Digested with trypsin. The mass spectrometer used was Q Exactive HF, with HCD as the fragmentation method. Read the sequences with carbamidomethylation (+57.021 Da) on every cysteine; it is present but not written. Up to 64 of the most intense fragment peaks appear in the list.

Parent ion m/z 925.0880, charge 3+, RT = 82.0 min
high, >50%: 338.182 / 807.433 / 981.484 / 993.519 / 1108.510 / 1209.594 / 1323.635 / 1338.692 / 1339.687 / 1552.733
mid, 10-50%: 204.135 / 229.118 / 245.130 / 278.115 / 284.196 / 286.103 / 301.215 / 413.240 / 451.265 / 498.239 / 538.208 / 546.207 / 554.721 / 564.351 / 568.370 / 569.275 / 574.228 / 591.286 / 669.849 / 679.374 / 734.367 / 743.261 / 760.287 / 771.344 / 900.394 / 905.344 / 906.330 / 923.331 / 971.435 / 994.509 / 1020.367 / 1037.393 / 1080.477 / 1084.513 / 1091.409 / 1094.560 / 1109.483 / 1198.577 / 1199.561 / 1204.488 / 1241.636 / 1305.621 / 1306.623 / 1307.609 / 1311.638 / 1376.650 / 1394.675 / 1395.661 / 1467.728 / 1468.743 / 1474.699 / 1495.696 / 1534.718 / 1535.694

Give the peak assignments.
internal DL (229.118), internal YN (278.115), y_2 (338.182), y_3 (451.265), y_4 (564.351), b_5 (574.228), y_5 (679.374), b_7-NH3 (743.261), b_7 (760.287), y_6 (807.433), b_8-H2O (905.344), b_8-NH3 (906.330), y_7 (993.519), b_9-NH3 (1020.367), b_9 (1037.393), b_10-NH3 (1091.409), b_11-NH3 (1204.488), y_9 (1209.594), y_10-H2O (1305.621), y_10-NH3 (1306.623), y_10 (1323.635), y_11-H2O (1376.650), y_11 (1394.675), y_12 (1495.696), y_13-H2O (1534.718), y_13-NH3 (1535.694), y_13 (1552.733)

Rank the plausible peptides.
WGENSDAYNALGTANTDWQDLIYR
Confidence: 98%
Likely interfering peptide: SSEAYLNLAEAMAYMGK (2+), giving y_2 (204.135), y_4 (498.239), y_5 (569.275), y_8 (900.394), y_9 (971.435), y_10 (1084.513), y_12 (1311.638), y_13 (1474.699)